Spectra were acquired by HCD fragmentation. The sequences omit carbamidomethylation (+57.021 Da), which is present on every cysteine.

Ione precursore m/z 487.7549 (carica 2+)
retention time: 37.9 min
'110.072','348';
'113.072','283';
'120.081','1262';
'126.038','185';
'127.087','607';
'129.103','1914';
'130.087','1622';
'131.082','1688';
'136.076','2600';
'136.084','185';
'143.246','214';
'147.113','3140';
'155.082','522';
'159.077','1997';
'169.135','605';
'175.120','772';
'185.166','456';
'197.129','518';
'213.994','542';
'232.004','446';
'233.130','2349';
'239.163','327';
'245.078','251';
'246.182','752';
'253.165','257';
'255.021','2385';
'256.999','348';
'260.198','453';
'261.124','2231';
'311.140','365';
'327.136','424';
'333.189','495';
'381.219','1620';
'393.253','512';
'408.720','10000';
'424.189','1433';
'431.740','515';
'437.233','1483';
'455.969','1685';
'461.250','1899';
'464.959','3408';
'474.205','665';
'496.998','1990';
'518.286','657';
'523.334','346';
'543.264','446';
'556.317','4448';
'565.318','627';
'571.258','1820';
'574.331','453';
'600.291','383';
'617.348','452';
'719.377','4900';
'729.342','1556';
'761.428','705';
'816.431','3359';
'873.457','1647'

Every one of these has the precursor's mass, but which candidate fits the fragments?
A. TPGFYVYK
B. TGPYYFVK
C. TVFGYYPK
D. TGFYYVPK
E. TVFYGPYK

B, namely TGPYYFVK. Matched b and y ions per candidate: 4 for A, 10 for B, 3 for C, 6 for D and 3 for E.

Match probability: 0.99
Fragment matches:
120.08	F immonium
127.09	int GP-CO
129.10	y1-H2O
130.09	y1-NH3
131.08	a2
136.08	Y immonium
147.11	y1
155.08	int GP
159.08	b2
233.13	int PY-CO
246.18	y2
261.12	int PY
311.14	int YF
327.14	int YY
393.25	y3
408.72	y6++
424.19	int PYY
437.23	y7++
474.21	int YYF
556.32	y4
571.26	int PYYF
719.38	y5
816.43	y6
873.46	y7